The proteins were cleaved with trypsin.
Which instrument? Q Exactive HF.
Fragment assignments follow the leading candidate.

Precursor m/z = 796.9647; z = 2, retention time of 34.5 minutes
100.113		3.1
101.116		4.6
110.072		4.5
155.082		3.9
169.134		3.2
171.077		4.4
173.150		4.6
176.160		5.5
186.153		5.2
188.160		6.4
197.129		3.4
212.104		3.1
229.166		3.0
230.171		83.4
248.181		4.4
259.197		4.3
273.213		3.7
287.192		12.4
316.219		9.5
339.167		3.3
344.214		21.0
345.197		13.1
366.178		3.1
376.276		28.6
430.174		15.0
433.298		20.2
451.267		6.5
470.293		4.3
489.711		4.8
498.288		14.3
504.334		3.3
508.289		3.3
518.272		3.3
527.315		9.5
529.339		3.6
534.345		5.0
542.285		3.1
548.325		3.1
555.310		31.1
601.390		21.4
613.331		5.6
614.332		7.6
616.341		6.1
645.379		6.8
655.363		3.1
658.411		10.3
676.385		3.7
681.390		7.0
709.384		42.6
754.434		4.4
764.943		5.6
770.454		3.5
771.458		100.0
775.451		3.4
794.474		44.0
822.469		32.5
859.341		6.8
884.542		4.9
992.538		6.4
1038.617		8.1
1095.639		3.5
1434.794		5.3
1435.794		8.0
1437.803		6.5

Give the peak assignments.
771.458 [y6], 230.171 [cleaved tag], 794.474 [a8], 709.384 [b7], 822.469 [b8], 555.310 [b5], 376.276 [y1], 601.390 [y4], 344.214 [b2], 433.298 [y2], 498.288 [b4], 287.192 [b1], 658.411 [y5], 527.315 [a5], 316.219 [a2], 1038.617 [y9], 681.390 [a7], 992.538 [b10], 884.542 [y7], 171.077 [int P[+15.9949]G], 754.434 [y6-NH3], 259.197 [a1], 470.293 [a4], 155.082 [int GP], 1095.639 [y10], 339.167 [int P[+15.9949]GPA], 504.334 [y3], 548.325 [y10²⁺], 366.178 [int PGGPG], 212.104 [int GPG]

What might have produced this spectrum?
  [+229.1629]-GGPGGPGLP[+15.9949]GPAGK[+229.1629] | 0.90